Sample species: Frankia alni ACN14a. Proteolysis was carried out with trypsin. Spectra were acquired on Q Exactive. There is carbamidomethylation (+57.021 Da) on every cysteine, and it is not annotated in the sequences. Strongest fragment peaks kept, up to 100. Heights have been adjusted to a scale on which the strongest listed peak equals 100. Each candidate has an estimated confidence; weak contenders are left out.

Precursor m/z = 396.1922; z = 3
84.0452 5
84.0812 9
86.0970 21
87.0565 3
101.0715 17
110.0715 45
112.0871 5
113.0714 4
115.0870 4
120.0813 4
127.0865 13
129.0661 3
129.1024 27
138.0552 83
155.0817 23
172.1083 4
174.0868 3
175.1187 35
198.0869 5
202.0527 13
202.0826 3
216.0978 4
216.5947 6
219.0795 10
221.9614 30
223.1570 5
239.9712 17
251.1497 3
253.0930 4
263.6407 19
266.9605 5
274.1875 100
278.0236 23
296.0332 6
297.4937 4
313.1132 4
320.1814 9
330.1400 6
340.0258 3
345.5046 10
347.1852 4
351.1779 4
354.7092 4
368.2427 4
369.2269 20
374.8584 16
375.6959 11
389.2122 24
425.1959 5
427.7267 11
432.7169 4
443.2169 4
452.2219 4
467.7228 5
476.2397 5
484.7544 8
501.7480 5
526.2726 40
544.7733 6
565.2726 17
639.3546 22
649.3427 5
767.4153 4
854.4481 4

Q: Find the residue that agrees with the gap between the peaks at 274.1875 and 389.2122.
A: The match is aspartate (D): gap 115.0247, residue mass 115.0269.

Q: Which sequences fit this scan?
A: AM(+15.99)NSQLHDVR (confidence 0.99)

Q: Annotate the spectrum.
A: 84.05 imm Q-NH3 | 86.10 imm L/I | 87.06 imm N | 101.07 imm Q | 110.07 imm H | 112.09 imm R-NH3 | 155.08 b2-CH4SO | 174.09 int NS-CO | 175.12 y1 | 198.09 int SQ-H2O | 202.08 int NS | 216.10 int SQ | 219.08 b2 | 223.16 int LH-CO | 251.15 int LH | 253.09 int HD | 263.64 y4(2+) | 274.19 y2 | 320.18 y5(2+) | 330.14 int NSQ | 374.86 prec-CH4SO(3+) | 375.70 y6-NH3(2+) | 389.21 y3 | 427.73 y7(2+) | 476.24 y8-NH3(2+) | 526.27 y4 | 639.35 y5 | 767.42 y6 | 854.45 y7

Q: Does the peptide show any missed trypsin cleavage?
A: No.

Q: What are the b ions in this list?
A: b2.

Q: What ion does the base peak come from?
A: The peak at m/z 274.1875 comes from y2, that is, the last 2 residues (VR), charge 1+.